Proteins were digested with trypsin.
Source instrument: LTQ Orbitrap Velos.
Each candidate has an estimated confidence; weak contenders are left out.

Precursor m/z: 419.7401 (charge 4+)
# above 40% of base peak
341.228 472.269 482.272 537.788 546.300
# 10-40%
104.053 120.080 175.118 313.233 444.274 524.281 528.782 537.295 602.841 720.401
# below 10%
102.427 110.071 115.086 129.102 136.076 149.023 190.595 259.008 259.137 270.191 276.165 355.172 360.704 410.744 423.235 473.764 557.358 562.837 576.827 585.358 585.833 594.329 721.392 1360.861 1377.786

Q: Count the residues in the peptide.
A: A total of 14 residues.

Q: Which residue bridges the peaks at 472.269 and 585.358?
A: The residue matching the gap of 113.089 is leucine or isoleucine (L/I), residue mass 113.084.

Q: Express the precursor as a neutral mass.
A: The expression (m/z − 1.00728) × 4 evaluates to 1674.931 Da.

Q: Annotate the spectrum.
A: 175.118 = y1; 276.165 = y2; 423.235 = y3; 524.281 = y4; 720.401 = y6; 360.704 = y6++; 482.272 = y8++; 546.300 = y9++; 602.841 = y10++; 270.191 = b2; 341.228 = b3; 472.269 = b4; 585.358 = b5; 259.137 = y2-NH3; 537.295 = y9-H2O++; 537.788 = y9-NH3++; 594.329 = y10-NH3++; 313.233 = a3; 444.274 = a4; 557.358 = a5; 104.053 = imm M; 120.080 = imm F

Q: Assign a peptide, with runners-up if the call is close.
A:
* RIAMIQSRPVTFTR (0.99)

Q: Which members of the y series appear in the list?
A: y1, y2, y3, y4, y6, y8, y9 and y10.

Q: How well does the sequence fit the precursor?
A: With a calculated m/z of 419.7411, the error comes to -2.3 ppm.